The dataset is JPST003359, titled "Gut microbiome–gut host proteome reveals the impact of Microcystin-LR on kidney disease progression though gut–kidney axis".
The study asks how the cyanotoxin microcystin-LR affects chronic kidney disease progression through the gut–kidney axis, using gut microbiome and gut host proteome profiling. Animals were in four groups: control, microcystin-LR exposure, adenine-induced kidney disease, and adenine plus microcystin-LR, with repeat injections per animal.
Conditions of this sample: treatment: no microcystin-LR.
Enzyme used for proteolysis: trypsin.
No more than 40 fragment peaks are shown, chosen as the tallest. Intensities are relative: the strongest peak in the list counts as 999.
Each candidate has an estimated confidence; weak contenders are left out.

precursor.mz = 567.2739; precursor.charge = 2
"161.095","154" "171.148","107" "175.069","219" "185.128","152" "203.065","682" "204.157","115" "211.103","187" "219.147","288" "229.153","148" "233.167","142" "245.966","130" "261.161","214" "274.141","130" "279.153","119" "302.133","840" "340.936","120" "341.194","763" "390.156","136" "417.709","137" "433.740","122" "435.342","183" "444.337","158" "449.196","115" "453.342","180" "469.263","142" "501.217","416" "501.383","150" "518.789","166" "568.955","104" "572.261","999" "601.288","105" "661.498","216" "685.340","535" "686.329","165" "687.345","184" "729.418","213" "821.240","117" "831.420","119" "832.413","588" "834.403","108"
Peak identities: 341.194 y3; 501.217 y4; 572.261 y5; 685.340 y6; 832.413 y7; 203.065 b2; 302.133 b3; 449.196 b4; 175.069 a2; 274.141 a3; 185.128 int LA; 233.167 int FL-CO; 261.161 int FL
Proposed peptide: SDVFLAC[+57.0215]HGK
Chance of being right: 0.99
Lower-ranked matches: none close
Molecular formula: C49H76N14O15S
Calculated mass: 1132.5335 Da
Precursor error: -0.2 ppm
Matched intensity: 59%
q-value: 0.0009
Measured neutral mass: 1132.533 Da